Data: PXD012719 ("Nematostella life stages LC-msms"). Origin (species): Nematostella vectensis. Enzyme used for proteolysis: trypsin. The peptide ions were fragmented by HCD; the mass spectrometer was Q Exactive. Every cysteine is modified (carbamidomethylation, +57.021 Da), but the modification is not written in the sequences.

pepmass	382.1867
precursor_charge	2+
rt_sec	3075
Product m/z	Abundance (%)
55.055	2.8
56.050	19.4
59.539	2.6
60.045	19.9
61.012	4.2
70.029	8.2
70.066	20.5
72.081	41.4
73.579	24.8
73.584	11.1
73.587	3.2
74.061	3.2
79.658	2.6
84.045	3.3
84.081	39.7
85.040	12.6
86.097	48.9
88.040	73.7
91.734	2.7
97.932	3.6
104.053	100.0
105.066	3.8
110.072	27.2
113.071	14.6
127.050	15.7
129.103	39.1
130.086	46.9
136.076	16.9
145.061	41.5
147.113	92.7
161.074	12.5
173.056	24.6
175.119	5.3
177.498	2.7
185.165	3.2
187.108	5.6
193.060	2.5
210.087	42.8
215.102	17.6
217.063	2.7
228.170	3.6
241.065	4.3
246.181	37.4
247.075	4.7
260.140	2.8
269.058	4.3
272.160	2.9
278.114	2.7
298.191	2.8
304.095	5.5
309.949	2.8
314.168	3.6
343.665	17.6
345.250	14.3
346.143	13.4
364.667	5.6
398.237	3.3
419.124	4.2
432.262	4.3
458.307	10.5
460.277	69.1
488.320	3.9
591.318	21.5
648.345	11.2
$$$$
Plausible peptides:
1) DGMDVVK [0.99]
Mods: none; Formula: C31H54N8O12S; Calculated mass: 762.3582 Da; Share of listed intensity explained: 63%; Bond coverage: 6 of 6; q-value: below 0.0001; Organism: Nematostella vectensis; Order taken from the database: none
Assigned peaks:
72.081 → imm V
84.081 → imm K-NH3
88.040 → a1+
104.053 → imm M
129.103 → y1-H2O+
130.086 → y1-NH3+
145.061 → a2+
147.113 → y1+
173.056 → b2+
187.108 → int. DV-CO
215.102 → int. DV
228.170 → y2-H2O+
246.181 → y2+
247.075 → int. MD
304.095 → b3+
345.250 → y3+
346.143 → int. MDV
419.124 → b4+
460.277 → y4+
591.318 → y5+
648.345 → y6+